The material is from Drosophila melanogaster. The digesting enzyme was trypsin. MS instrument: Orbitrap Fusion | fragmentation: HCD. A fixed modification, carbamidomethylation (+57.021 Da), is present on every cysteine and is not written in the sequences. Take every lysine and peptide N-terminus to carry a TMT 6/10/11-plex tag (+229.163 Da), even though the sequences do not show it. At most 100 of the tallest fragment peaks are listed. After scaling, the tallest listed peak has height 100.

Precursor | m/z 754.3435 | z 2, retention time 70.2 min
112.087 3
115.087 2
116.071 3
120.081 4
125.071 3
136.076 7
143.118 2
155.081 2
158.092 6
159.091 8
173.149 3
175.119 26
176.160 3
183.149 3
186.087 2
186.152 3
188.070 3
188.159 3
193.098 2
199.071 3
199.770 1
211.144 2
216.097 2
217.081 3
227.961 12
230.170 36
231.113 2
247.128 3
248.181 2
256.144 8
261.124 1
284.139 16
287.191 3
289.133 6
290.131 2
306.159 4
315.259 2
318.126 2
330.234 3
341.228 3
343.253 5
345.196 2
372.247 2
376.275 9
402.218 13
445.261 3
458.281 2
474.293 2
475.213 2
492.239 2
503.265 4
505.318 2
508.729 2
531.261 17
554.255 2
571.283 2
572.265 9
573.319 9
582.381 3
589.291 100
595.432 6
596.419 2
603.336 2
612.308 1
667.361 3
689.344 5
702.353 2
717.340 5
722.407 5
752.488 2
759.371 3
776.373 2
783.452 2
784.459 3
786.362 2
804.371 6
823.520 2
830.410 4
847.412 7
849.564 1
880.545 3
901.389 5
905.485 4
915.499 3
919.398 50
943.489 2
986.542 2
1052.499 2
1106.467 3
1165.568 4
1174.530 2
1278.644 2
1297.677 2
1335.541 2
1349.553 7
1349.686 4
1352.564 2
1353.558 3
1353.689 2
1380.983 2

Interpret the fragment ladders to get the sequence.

For precursor m/z 754.3435 and charge 2+: neutral mass 1506.672 Da.

y ladder, starting at 19.018 for water plus a proton, read from the C-terminus:
y1 175.119: +156.101 = R
y2 306.159: +131.040 = M
y3 492.239: +186.080 = W
y4 589.291: +97.052 = P
y? 1106.467: +517.176 = a gap, left open
Interval from the last y ion to the full peptide (MH+): 401.21 = a gap consistent with D + G, after taking off the terminal +229.16

Beginning at a proton (1.007), read the b ions from the N-terminus:
b1 287.191: +286.184 = G with the terminal +229.16
b2 402.218: +115.027 = D
b3 531.261: +129.043 = E
b4 717.340: +186.079 = W
b5 804.371: +87.031 = S
b6 919.398: +115.027 = D

Peptide: GDEWSDPWMR | calculated mass: 1506.676 Da.

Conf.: almost certain, 99%
Peak assignments: 589.291 = y4, 919.398 = b6, 230.170 = cleaved tag, 175.119 = y1, 531.261 = b3, 284.139 = int(PW), 402.218 = b2, 572.265 = y4-NH3, 159.091 = imm. W, 256.144 = int(PW-CO), 158.092 = y1-NH3, 804.371 = b5, 289.133 = y2-NH3, 689.344 = a4, 717.340 = b4, 901.389 = b6-H2O, 306.159 = y2, 503.265 = a3, 1106.467 = y8, 112.087 = imm. R-NH3, 287.191 = b1, 786.362 = b5-H2O, 318.126 = int(WM), 475.213 = y3-NH3, 290.131 = int(WM-CO), 571.283 = y4-H2O, 776.373 = a5, 492.239 = y3